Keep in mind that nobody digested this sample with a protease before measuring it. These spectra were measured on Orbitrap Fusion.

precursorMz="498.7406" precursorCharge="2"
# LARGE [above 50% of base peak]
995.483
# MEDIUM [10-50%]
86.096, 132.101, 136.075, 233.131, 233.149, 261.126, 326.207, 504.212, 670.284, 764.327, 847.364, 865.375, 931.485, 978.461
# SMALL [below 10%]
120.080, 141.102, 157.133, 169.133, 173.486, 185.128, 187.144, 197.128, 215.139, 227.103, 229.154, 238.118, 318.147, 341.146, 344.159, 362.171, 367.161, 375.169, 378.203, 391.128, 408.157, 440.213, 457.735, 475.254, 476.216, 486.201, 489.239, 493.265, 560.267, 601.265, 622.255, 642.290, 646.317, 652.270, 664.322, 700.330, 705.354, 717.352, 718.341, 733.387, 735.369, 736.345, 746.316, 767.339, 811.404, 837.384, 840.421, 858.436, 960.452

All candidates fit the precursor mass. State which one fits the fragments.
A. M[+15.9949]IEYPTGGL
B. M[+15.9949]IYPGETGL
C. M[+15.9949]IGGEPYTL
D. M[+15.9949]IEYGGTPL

C: M[+15.9949]IGGEPYTL. Matches among the b and y ions: 4 for A, 4 for B, 11 for C and 5 for D.

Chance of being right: 0.99
Fragment assignments:
mz,ion
86.10,L/I immonium
132.10,y1
136.08,Y immonium
197.13,b2-CH4SO
215.14,y2-H2O
227.10,int. EP
233.13,a2
233.15,y2
261.13,b2
318.15,b3
341.15,int. GGEP
344.16,int. PYT-H2O
362.17,int. PYT
375.17,b4
378.20,y3-H2O
440.21,b5-CH4SO
475.25,y4-H2O
476.22,a5
486.20,b5-H2O
493.27,y4
504.21,b5
601.27,b6
700.33,b7-CH4SO
718.34,y7-H2O
736.35,y7
746.32,b7-H2O
764.33,b7
837.38,a8
847.36,b8-H2O
865.38,b8